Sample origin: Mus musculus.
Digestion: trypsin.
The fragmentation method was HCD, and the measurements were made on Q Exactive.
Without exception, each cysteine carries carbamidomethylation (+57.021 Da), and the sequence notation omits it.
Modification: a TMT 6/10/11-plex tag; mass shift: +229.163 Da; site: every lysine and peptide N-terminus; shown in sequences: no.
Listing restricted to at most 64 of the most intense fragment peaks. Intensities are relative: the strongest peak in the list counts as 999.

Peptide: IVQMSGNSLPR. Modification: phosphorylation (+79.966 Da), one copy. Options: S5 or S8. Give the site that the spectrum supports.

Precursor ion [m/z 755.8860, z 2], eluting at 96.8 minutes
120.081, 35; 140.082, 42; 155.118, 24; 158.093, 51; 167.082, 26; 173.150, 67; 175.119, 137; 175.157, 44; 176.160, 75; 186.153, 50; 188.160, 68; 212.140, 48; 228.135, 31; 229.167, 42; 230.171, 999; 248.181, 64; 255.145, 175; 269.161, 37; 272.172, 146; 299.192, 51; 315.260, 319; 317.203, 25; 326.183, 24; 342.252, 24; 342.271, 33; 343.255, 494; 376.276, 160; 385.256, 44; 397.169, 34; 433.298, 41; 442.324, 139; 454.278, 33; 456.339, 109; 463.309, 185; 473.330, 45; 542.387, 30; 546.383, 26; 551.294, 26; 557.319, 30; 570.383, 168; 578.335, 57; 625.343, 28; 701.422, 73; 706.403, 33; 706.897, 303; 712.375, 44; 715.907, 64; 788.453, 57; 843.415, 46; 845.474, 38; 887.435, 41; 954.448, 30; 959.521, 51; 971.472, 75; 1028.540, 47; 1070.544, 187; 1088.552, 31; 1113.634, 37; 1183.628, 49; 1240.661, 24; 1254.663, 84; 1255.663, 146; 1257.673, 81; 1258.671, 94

The location is S8: IVQMSGNS[Phospho]LPR. With the modification on S8 there is a fit to b5 at 788.453, b6 at 845.474 and b7 at 959.521; with it on S5 there is not.

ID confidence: very strong, 99%
Peak assignments:
y1: 175.119
y2: 272.172
y3: 385.256
b1: 343.255
b2: 442.324
b3: 570.383
b4: 701.422
b5: 788.453
b6: 845.474
b7: 959.521
y1-NH3: 158.093
y2-NH3: 255.145
y4-H3PO4: 454.278
y6-H3PO4: 625.343
y7-H3PO4: 712.375
y7-NH3²⁺: 397.169
y8-H3PO4: 843.415
y9-H3PO4: 971.472
y10-H3PO4: 1070.544
b8-H3PO4: 1028.540
a1: 315.260
a3: 542.387
precursor-H3PO4²⁺: 706.897
internal VQ: 228.135
cleaved tag: 230.171